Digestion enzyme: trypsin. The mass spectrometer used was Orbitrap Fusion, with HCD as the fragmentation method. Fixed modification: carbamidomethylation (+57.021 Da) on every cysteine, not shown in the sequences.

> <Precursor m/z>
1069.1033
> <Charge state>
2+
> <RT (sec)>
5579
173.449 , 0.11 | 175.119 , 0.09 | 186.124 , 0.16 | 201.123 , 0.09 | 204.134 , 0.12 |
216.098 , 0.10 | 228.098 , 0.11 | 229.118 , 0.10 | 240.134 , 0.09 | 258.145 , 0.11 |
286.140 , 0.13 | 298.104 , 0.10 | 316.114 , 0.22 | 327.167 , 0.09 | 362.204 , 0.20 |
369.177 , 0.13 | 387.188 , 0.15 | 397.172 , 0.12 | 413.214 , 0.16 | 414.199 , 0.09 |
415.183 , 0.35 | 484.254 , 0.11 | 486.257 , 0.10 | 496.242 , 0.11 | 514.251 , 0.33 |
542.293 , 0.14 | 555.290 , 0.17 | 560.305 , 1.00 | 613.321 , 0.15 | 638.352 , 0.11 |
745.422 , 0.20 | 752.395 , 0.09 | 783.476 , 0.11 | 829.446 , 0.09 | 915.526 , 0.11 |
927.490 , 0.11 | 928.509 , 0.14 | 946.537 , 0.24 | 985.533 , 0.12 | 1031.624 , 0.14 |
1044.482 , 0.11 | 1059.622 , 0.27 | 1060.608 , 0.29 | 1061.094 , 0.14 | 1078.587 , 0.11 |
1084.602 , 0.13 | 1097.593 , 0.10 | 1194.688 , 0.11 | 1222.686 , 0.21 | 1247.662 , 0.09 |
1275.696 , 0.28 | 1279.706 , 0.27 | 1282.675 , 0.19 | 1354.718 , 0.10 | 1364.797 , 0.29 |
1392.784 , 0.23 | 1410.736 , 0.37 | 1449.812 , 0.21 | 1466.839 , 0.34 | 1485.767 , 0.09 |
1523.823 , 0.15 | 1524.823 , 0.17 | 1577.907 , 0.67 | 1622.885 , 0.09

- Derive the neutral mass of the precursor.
  By the relation M = (m/z − 1.00728) × 2, M is 2136.192 Da.

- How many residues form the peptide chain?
  19 amino acid residues.

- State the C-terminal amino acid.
  Lysine, written K.

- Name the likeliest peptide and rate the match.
  RVEIALTYIYGIGKPTSQK
Confidence: firm, 99%

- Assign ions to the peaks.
  * 186.124 = internal-GK
* 201.123 = internal-VE-CO
* 216.098 = internal-SQ
* 229.118 = internal-VE
* 258.145 = y2-NH3
* 286.140 = internal-PTS
* 362.204 = y3
* 414.199 = internal-PTSQ
* 542.293 = y5-H2O
* 560.305 = y5
* 745.422 = y7
* 783.476 = b7
* 915.526 = y9
* 946.537 = b8
* 1031.624 = a9
* 1059.622 = b9
* 1078.587 = y10
* 1194.688 = a10
* 1222.686 = b10
* 1279.706 = b11
* 1364.797 = a12
* 1392.784 = b12
* 1449.812 = b13
* 1577.907 = b14
* 1622.885 = y15-NH3

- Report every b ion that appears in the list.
  b7, b8, b9, b10, b11, b12, b13 and b14.

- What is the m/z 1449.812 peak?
  The identity of the m/z 1449.812 peak is b13: the first 13 residues (RVEIALTYIYGIG), charge 1+.